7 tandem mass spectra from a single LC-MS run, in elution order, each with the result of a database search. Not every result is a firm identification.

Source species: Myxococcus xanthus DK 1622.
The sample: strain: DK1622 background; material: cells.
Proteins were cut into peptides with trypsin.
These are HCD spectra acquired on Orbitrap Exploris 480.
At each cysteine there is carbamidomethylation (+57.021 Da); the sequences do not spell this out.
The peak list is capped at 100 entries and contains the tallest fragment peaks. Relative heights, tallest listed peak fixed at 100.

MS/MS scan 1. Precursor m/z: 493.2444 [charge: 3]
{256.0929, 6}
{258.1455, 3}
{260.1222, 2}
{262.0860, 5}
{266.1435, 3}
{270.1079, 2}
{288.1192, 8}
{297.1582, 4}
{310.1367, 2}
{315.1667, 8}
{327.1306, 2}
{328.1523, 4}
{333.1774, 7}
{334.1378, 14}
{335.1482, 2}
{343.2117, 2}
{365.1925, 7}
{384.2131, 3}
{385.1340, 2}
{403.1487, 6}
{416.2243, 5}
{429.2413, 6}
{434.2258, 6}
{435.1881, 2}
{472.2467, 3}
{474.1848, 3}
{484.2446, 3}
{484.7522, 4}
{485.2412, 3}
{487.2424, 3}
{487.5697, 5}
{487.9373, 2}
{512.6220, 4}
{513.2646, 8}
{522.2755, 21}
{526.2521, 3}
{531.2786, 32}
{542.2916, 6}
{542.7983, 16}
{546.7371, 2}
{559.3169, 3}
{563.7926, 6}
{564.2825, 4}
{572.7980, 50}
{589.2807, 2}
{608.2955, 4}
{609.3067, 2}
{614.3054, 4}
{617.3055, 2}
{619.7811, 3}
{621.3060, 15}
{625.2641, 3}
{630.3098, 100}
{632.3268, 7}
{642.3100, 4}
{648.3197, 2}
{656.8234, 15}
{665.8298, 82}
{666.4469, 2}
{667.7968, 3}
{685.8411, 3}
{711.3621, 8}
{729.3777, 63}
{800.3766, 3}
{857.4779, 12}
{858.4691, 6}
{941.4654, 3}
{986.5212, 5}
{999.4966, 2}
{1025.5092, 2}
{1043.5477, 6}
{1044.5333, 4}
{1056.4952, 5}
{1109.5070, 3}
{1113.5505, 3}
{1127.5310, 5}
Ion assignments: nothing assigned
Top candidate: none found
Observed mass: 1476.711 Da

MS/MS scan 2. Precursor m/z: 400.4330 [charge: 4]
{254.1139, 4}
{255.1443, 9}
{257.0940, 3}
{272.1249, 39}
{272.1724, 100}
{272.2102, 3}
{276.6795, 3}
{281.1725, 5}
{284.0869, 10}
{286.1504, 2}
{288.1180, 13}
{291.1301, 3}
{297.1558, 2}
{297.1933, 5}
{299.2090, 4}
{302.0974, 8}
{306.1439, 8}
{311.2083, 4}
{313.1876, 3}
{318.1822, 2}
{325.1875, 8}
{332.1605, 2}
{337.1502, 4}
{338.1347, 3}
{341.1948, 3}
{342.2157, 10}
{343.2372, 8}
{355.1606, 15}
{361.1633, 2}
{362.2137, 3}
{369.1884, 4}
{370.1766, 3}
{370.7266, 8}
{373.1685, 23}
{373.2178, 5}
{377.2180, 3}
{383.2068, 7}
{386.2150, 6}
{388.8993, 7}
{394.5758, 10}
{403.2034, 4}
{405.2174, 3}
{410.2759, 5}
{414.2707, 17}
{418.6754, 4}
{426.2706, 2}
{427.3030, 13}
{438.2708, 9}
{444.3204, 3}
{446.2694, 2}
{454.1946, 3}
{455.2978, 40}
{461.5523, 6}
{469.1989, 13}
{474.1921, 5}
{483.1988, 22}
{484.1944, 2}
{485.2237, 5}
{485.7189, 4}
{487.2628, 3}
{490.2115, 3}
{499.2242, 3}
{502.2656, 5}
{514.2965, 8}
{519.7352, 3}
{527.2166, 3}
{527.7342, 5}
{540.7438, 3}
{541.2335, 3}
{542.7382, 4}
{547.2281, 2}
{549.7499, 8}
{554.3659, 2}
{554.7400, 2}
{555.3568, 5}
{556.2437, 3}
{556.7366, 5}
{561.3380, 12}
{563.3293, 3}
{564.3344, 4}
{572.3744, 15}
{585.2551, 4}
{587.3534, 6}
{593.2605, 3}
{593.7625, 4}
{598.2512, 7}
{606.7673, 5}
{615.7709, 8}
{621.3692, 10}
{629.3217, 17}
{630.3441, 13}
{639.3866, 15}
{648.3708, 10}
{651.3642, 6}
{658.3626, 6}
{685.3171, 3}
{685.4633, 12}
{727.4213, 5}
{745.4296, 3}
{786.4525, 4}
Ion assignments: nothing assigned
Top candidate: no reliable match
Observed mass: 1597.703 Da

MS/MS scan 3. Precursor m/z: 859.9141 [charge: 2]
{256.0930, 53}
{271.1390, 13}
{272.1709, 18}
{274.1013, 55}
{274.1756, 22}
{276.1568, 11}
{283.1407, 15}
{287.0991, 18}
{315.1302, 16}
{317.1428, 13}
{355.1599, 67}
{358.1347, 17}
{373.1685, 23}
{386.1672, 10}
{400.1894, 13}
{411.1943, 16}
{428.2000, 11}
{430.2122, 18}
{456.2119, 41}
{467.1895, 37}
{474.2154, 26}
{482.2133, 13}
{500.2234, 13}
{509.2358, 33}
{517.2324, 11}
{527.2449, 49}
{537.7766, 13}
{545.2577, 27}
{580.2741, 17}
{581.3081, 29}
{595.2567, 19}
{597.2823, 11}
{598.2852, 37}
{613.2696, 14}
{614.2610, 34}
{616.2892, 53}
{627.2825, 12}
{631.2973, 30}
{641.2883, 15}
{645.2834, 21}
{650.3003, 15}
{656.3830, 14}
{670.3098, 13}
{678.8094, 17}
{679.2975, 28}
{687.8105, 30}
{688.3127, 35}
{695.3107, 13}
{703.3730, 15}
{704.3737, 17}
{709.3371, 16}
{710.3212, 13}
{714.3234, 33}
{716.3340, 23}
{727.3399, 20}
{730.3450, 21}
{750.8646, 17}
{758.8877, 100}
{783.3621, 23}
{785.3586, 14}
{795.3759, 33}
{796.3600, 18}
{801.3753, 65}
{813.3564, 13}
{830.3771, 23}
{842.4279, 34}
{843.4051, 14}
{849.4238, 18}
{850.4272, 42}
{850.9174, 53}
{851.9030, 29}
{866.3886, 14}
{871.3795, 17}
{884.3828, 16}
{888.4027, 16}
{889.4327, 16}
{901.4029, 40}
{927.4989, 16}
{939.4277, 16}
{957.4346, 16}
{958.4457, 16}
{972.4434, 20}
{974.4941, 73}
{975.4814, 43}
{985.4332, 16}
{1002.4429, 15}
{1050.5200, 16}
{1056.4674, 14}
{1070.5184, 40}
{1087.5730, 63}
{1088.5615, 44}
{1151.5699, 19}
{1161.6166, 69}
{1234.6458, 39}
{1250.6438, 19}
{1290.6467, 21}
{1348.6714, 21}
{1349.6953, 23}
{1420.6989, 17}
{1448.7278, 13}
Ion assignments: nothing assigned
Top candidate: no confident match
Observed mass: 1717.814 Da

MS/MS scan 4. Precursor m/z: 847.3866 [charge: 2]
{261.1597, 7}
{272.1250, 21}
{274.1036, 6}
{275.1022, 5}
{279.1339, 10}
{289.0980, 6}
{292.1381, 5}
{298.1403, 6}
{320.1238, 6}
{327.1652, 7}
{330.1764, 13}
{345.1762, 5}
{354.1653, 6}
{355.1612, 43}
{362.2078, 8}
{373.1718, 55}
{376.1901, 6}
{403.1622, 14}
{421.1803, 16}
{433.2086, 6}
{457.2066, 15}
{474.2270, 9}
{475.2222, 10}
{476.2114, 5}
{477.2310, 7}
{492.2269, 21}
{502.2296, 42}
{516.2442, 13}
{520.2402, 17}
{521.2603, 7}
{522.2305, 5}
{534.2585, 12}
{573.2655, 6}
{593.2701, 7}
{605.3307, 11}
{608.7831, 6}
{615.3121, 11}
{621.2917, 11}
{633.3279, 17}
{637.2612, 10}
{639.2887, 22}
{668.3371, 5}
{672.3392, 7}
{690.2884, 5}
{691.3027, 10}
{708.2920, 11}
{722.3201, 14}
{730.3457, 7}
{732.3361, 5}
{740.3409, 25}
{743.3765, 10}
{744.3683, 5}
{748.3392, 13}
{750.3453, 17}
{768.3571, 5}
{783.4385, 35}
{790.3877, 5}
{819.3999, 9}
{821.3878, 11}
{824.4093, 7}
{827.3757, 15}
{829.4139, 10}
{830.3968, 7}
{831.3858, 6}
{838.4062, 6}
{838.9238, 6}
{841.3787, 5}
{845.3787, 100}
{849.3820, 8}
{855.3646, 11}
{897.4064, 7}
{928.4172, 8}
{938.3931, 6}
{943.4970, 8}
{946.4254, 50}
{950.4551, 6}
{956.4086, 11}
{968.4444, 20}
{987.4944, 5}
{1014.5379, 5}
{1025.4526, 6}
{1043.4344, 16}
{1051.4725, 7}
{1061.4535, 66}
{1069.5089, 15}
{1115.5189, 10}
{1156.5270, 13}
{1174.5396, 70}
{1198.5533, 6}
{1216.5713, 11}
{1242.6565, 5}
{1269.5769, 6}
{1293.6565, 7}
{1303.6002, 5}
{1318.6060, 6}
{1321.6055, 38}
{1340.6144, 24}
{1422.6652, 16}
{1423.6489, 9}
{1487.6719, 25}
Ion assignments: nothing assigned
Top candidate: unassigned
Observed mass: 1692.759 Da

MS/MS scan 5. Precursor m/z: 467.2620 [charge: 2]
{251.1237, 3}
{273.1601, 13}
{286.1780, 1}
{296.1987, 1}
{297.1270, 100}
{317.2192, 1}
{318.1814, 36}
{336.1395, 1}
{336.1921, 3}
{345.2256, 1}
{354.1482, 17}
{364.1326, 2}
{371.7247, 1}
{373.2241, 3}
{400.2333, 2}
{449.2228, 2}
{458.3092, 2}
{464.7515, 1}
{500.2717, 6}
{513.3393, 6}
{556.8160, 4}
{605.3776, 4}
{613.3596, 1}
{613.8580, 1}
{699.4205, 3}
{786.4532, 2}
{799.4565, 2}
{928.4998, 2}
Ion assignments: y5 = 513.3393; y6 = 699.4205; y7 = 786.4532; y3 = 317.2192
Top candidate: FSWPVVAK (confidence 85%)
Modified residues: none
Molecular formula: C47H68N10O10
Calculated mass: 932.5120 Da
Precursor error: -2.7 ppm
Intensity explained: 5%
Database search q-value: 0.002
Protein: Glycosyl transferase, group 1 (MXAN_1030, Q1DDI2)
Observed mass: 932.509 Da
Residues the ladder does not order: P4-V5, V6-K8
Likely also present: TALLAEGHFLIGR, charge 3, m/z 466.60; its peaks: b3 = 286.1780; y3 = 345.2256; y4 = 458.3092; y5 = 605.3776; y7 = 799.4565; y8 = 928.4998

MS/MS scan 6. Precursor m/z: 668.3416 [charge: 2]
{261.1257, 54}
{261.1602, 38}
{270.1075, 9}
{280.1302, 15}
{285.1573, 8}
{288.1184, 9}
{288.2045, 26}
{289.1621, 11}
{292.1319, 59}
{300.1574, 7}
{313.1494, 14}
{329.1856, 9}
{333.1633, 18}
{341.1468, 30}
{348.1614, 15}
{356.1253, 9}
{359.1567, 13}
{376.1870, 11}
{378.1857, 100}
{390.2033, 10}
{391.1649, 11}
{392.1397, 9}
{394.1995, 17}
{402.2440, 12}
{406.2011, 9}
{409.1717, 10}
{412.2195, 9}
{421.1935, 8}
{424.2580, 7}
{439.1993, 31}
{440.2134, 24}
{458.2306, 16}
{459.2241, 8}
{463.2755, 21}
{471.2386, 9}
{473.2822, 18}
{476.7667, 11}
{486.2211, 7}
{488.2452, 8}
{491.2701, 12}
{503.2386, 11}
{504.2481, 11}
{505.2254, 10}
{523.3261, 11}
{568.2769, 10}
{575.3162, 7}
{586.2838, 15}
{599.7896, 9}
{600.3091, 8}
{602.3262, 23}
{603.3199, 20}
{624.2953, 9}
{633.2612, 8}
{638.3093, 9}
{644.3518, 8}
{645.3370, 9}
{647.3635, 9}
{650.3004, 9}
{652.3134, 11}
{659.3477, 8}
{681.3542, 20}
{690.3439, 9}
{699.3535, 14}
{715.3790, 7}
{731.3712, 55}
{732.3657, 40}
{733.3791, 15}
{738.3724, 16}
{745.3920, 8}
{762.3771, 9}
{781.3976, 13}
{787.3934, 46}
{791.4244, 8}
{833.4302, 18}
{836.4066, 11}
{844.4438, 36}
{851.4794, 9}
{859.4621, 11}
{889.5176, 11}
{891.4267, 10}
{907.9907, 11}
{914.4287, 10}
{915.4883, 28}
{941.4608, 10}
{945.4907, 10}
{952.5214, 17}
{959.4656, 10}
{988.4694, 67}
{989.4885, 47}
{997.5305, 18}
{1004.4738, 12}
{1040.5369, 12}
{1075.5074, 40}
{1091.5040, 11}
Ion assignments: nothing assigned
Top candidate: none found
Observed mass: 1334.669 Da
Seems to contain ions of: IMLTGQADQQAIEEAINR, charge 3, m/z 667.67; its peaks: y2 = 289.1621; y3 = 402.2440; y4 = 473.2822; y5 = 602.3262; b7 = 715.3790; y6 = 731.3712; y8 = 915.4883

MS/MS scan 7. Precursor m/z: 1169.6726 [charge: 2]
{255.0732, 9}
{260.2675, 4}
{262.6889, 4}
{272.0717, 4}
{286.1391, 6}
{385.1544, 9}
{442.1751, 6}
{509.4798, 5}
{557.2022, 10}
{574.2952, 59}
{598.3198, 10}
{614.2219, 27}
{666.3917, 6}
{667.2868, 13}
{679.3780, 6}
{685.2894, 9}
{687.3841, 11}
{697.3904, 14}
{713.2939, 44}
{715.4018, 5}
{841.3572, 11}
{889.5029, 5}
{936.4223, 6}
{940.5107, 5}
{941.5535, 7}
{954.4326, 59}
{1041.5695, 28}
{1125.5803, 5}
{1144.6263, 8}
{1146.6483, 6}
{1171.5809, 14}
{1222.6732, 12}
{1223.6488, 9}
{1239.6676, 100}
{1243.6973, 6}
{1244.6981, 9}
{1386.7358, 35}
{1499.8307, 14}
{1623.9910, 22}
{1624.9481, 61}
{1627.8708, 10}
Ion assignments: nothing assigned
Top candidate: unassigned
Observed mass: 2337.331 Da